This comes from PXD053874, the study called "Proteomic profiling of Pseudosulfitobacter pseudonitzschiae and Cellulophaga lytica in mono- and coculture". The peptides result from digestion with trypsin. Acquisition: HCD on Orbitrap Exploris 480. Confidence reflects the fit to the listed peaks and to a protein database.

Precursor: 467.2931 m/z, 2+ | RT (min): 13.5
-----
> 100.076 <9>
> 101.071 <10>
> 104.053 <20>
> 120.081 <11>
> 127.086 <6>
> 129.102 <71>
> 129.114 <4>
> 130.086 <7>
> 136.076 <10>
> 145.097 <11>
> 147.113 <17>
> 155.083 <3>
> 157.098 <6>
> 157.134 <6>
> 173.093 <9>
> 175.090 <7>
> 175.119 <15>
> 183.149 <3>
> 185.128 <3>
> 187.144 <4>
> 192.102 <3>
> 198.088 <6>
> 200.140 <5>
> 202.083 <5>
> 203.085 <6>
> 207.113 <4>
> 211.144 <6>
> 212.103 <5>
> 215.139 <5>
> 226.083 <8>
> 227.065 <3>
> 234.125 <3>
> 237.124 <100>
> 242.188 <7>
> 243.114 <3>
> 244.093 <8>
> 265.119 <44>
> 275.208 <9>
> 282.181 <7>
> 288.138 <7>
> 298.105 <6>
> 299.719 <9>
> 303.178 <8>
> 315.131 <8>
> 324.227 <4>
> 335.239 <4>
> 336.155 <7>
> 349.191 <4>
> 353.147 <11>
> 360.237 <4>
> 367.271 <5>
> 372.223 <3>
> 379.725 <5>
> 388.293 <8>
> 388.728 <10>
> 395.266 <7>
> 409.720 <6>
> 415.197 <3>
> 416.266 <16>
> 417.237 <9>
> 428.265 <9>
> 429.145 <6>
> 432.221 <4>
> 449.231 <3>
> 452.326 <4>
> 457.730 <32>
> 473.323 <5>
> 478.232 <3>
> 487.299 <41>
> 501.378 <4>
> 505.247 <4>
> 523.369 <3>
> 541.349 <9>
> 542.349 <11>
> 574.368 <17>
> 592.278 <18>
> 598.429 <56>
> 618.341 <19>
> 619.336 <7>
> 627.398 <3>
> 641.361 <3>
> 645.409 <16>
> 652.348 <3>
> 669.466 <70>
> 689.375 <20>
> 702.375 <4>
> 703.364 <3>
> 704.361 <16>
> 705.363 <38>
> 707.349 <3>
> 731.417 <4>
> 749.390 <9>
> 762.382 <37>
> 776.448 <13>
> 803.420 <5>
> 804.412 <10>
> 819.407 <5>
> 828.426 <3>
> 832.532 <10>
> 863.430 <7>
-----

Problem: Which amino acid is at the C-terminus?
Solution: That is lysine (K).

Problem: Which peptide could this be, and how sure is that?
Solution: TYAPIIKK, probability 99%

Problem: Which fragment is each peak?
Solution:
129.102  y1-H2O
130.086  y1-NH3
136.076  immonium Y
147.113  y1
237.124  a2
265.119  b2
275.208  y2
282.181  int. API
299.719  y5 2+
324.227  int. PII
335.239  y6 2+
336.155  b3
388.293  y3
395.266  int. APII
415.197  b4-H2O
452.326  int. PIIK
501.378  y4
598.429  y5
641.361  b6-H2O
669.466  y6
832.532  y7
Probable co-eluting peptide: QDAMALQR/2 at m/z 466.73, with y1 175.119, b2 244.093, y2 303.178, b3 315.131, y3 416.266, y4 487.299, y5 618.341, y6 689.375